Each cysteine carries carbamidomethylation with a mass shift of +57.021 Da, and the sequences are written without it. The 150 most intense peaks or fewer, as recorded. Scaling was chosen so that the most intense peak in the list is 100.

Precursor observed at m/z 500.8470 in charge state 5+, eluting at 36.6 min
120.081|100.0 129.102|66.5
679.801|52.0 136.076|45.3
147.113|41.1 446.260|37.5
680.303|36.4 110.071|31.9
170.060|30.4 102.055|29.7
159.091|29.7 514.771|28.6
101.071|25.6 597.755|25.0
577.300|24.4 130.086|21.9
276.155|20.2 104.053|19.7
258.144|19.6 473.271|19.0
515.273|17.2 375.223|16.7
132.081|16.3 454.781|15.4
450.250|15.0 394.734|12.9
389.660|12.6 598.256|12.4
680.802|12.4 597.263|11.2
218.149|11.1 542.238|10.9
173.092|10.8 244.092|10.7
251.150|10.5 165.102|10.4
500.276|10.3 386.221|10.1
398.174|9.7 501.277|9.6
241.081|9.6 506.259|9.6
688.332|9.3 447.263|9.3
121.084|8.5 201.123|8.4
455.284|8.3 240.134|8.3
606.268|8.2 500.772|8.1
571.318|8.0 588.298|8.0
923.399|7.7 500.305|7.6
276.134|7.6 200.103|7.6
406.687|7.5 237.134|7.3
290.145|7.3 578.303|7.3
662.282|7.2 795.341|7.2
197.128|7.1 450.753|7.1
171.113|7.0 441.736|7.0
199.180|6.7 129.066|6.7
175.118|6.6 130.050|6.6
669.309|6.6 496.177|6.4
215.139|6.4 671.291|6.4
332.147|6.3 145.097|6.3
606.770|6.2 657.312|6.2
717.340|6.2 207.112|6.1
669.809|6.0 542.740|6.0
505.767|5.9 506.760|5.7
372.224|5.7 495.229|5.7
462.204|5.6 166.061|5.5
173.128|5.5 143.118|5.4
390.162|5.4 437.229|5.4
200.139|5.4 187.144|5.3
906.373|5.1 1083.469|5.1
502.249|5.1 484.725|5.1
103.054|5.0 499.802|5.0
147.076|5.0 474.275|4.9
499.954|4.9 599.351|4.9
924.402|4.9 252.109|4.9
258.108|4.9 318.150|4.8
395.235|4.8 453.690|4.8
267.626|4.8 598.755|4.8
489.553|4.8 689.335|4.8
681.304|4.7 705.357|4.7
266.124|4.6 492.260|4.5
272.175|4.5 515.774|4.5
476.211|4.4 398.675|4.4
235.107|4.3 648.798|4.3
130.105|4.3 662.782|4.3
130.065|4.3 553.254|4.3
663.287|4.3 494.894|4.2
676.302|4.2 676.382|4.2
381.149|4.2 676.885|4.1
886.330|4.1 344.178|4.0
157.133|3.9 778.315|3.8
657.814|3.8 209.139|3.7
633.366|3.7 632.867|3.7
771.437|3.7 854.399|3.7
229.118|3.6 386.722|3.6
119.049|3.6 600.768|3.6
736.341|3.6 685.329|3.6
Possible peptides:
  KKDQVTAQEIFQDNHEDGPTAK with an M+1 precursor, probability 0.90
Mods: none | Formula: C106H167N31O39 | Calculated monoisotopic mass: 2498.2037 Da | Explained intensity: 51% | Taxon: Homo sapiens | Order taken from the database: Q4-V5, T6-A7, G18-T20
Assigned peaks: 101.071: immonium Q, 102.055: immonium E, 110.071: immonium H, 120.081: immonium F, 121.084: immonium F isotope, 129.102: b2²⁺, 130.086: y1-NH3, 145.097: int(TA-CO), 147.113: y1, 173.092: int(TA), 200.103: int(AQ), 200.139: y2-H2O, 201.123: y2-NH3, 218.149: y2, 244.092: int(DQ), 252.109: int(NH), 258.108: int(QE), 276.134: int(FQ), 372.224: b3, 381.149: int(NHE), 386.221: b7²⁺, 386.722: b7²⁺ isotope, 441.736: b8-NH3²⁺, 450.250: b8²⁺, 450.753: b8²⁺ isotope, 473.271: y5, 474.275: y5 isotope, 476.211: y9-NH3²⁺, 484.725: y9²⁺, 496.177: int(DNHE), 505.767: b9-H2O²⁺, 506.259: b9-NH3²⁺, 506.760: b9-NH3²⁺ isotope, 514.771: b9²⁺, 515.273: b9²⁺ isotope, 515.774: b9²⁺ 2nd isotope, 542.238: y10²⁺, 542.740: y10²⁺ isotope, 571.318: b10²⁺, 588.298: y6, 597.263: y11-H2O²⁺, 597.755: y11-NH3²⁺, 598.256: y11-NH3²⁺ isotope, 598.755: y11-NH3²⁺ 2nd isotope, 599.351: b5, 606.268: y11²⁺, 606.770: y11²⁺ isotope, 671.291: y12-NH3²⁺, 679.801: y12²⁺, 680.303: y12²⁺ isotope, 680.802: y12²⁺ 2nd isotope, 681.304: y12²⁺ 3rd isotope, 717.340: y7, 736.341: y13²⁺, 771.437: b7, 854.399: y8, 1083.469: y10

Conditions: This sample is of Homo sapiens origin. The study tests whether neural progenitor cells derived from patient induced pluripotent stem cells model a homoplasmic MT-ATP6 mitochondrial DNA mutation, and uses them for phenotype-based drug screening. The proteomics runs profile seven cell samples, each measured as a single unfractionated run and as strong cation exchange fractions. For digestion, trypsin was used. Method used for fragmentation: HCD.